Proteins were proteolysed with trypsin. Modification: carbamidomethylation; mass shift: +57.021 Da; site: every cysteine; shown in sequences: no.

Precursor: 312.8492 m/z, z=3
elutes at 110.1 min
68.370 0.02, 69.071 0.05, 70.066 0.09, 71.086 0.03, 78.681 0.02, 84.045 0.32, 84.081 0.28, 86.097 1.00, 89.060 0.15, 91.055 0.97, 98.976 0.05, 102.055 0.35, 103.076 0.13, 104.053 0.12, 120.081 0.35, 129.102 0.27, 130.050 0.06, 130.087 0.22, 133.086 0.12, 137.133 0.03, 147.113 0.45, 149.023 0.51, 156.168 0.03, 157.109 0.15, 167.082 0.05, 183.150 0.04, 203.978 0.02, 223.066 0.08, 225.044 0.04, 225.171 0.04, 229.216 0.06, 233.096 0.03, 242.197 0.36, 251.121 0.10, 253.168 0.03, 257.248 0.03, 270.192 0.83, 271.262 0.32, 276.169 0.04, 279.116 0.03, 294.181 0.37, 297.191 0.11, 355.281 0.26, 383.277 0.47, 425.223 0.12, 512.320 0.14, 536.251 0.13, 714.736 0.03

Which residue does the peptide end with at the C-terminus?
Lysine, written K.

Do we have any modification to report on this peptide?
No, nothing to report.

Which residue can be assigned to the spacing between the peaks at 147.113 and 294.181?
It works out to 147.068, which fits phenylalanine (F) (residue mass 147.068).

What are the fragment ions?
y1 (147.113), y2 (294.181), y3 (425.223), b2 (270.192), b3 (383.277), b4 (512.320), y1-H2O (129.102), y1-NH3 (130.087), y2-H2O (276.169), y4-H2O (536.251), b2-NH3 (253.168), a2 (242.197), a3 (355.281), int MF-CO (251.121), int MF (279.116), Imm-E-H2O (84.045), Imm-K-NH3 (84.081), Imm-L/I (86.097), Imm-E (102.055), Imm-M (104.053), Imm-F (120.081)

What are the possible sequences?
#1 RLLEMFK (99%)

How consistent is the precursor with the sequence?
The calculated m/z is 312.8494, so the error is -0.5 ppm.

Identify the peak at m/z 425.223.
The ion observed at m/z 425.223 is y3. It represents the last 3 residues (MFK), charge 1+.

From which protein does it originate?
Glycine--tRNA ligase alpha subunit (glyQ, P56453, Helicobacter pylori), residues 213 to 219.

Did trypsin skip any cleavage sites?
1, namely after R1.